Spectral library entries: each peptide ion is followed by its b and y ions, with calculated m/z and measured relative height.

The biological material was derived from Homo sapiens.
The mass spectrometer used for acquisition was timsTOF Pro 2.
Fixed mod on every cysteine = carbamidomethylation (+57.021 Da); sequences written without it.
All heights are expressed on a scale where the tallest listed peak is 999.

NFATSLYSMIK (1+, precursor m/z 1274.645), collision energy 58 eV
434.203	393	b4
478.269	691	y4
521.235	861	b5
634.320	489	b6
641.333	999	y5
754.417	446	y6
797.383	627	b7
841.449	276	y7
884.415	213	b8
942.496	478	y8
1013.534	106	y9
1015.455	117	b9
1128.539	117	b10
1160.602	287	y10

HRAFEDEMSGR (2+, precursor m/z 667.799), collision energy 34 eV
294.167	527	b2
319.172	143	y3
450.213	999	y4
579.255	670	y5
641.315	966	b5
694.282	472	y6
756.342	252	b6
823.325	143	y7
885.385	220	b7
970.393	121	y8
1016.425	307	b8
1041.431	329	y9
1160.479	110	b10

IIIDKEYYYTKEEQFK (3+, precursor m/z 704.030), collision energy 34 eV
227.175	49	b2
294.181	242	y2
340.259	53	b3
404.714	354	y6²⁺
422.240	335	y3
455.237	242	y7²⁺
536.769	107	y8²⁺
551.282	310	y4
583.381	262	b5
601.311	330	b9²⁺
618.301	340	y9²⁺
651.834	136	b10²⁺
680.325	839	y5
699.832	451	y10²⁺
712.424	267	b6
764.354	587	y11²⁺
780.403	121	b12²⁺
808.420	247	y6
828.401	480	y12²⁺
844.924	107	b13²⁺
875.487	567	b7
885.915	267	y13²⁺
908.954	276	b14²⁺
909.468	495	y7
942.457	999	y14²⁺
998.999	223	y15²⁺
1038.551	257	b8
1072.531	213	y8
1201.614	344	b9
1235.594	539	y9
1302.662	121	b10
1398.658	340	y10
1527.700	179	y11
1655.795	378	y12

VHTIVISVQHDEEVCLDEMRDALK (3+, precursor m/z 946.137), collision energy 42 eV
237.135	999	b2
338.182	594	b3
451.266	773	b4
550.335	905	b5
602.362	320	y5
615.336	377	b11²⁺
663.419	104	b6
675.331	198	y11²⁺
733.403	122	y6
744.378	462	b13²⁺
862.445	264	y7
930.417	537	y15²⁺
987.983	490	b17²⁺
994.446	754	y16²⁺
1052.504	386	b18²⁺
1087.496	547	y18²⁺
1144.038	528	y19²⁺
1193.573	94	y20²⁺
1196.075	226	b20²⁺
1250.115	622	y21²⁺
1250.587	358	y10
1289.107	217	b22²⁺
1300.638	198	y22²⁺
1345.649	122	b23²⁺
1349.655	339	y11
1607.740	189	y13

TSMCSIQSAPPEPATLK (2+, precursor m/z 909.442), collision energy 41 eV
320.127	258	b3
361.245	57	y3
432.282	139	y4
480.158	229	b4
529.334	416	y5
567.190	53	b5
658.377	287	y6
680.274	115	b6
755.430	258	y7
808.333	220	b7
852.483	999	y8
895.365	96	b8
923.520	100	y9
966.402	100	b9
1010.552	335	y10
1063.455	210	b10
1138.610	163	y11
1251.694	48	y12
1338.726	306	y13

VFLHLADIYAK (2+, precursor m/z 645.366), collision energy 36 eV
218.150	364	y2
247.144	271	b2
360.228	215	b3
381.213	681	y3
494.297	318	y4
497.287	233	b4
609.324	252	y5
610.371	934	b5
680.361	458	y6
681.408	570	b6
793.445	999	y7
796.435	420	b7
909.519	121	b8
930.504	243	y8
1043.588	476	y9

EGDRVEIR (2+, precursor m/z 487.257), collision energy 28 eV
288.203	836	y2
417.246	101	y3
458.199	261	b4
516.314	709	y4
557.268	387	b5
686.310	999	b6
799.394	94	b7

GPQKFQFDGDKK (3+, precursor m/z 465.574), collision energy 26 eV
283.140	946	b3
447.256	723	y4
556.790	223	y9²⁺
558.303	263	b5
562.283	999	y5
669.346	158	y11²⁺
709.352	408	y6
984.479	394	y8

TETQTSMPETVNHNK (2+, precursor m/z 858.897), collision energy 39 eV
460.204	888	b4
512.258	721	y4
561.251	444	b5
611.326	240	y5
648.284	999	b6
712.374	814	y6
779.324	222	b7
938.469	462	y8
1069.510	980	y9
1156.542	870	y10
1257.589	185	y11
1385.648	389	y12

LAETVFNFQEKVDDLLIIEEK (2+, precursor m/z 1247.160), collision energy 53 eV
415.219	172	b4
518.282	390	y4
744.450	172	y6
775.398	999	b7
857.534	421	y7
922.467	952	b8
1087.588	500	y9
1179.568	484	b10
1521.758	359	b13

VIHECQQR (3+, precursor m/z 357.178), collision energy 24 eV
240.134	535	b4²⁺
303.178	350	y2
384.179	289	b6²⁺
429.188	999	y6²⁺
431.236	543	y3
591.267	324	y4
720.309	272	y5
857.368	491	y6

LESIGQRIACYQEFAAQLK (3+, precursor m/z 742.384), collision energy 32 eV
243.134	383	b2
403.724	601	y7²⁺
467.753	149	y8²⁺
530.330	850	y5
549.285	114	y9²⁺
629.300	204	y10²⁺
646.327	194	b11²⁺
677.398	999	y6
710.356	55	b12²⁺
774.877	283	b13²⁺
806.441	114	y7
848.412	55	b14²⁺
934.499	288	y8
1291.646	229	b11

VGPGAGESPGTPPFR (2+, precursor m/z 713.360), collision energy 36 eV
382.208	599	b5
419.240	322	y3
439.230	266	b6
516.293	955	y4
568.273	666	b7
617.341	466	y5
655.305	166	b8
674.362	266	y6
771.415	999	y7
858.447	455	y8
910.427	477	b11
987.489	244	y9
1044.511	344	y10
1115.548	588	y11
1172.569	477	y12
1269.622	144	y13